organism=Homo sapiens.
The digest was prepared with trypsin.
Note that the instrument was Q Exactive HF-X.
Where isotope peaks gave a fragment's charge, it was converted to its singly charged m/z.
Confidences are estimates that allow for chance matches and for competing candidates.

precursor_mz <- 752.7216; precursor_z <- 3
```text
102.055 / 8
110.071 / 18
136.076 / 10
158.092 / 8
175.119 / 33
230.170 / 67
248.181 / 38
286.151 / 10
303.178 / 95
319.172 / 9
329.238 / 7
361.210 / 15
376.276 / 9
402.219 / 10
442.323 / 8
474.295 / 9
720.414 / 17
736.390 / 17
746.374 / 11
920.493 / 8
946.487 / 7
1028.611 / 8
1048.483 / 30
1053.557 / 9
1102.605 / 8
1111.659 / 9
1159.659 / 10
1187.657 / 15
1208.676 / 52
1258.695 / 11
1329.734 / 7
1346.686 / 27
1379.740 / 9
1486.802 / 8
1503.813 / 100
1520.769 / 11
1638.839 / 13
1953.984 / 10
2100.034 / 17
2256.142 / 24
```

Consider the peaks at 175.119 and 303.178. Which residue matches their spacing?
Spacing 128.059 -> glutamine (Q), residue mass 128.059.

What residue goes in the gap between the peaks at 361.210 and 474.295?
The peaks are 113.085 apart, matching leucine or isoleucine (L/I) with residue mass 113.084.

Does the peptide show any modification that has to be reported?
Affirmative: a TMT 6/10/11-plex tag on the N-terminus, a TMT 6/10/11-plex tag on K5 and deamidation on N6.

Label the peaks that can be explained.
175.119 [y1], 303.178 [y2], 746.374 [y7], 1048.483 [y10], 1520.769 [y12], 361.210 [b1], 474.295 [b2], 736.390 [b4], 1208.676 [b6], 1379.740 [b8], 1638.839 [b11], 1953.984 [b14], 158.092 [y1-NH3], 286.151 [y2-NH3], 2256.142 [prec], 230.170 [cleaved tag]

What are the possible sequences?
[TMT6plex]-MLFDK[TMT6plex]N[Deamidated]GNMAGISDQR
ID confidence: high
Close rivals: none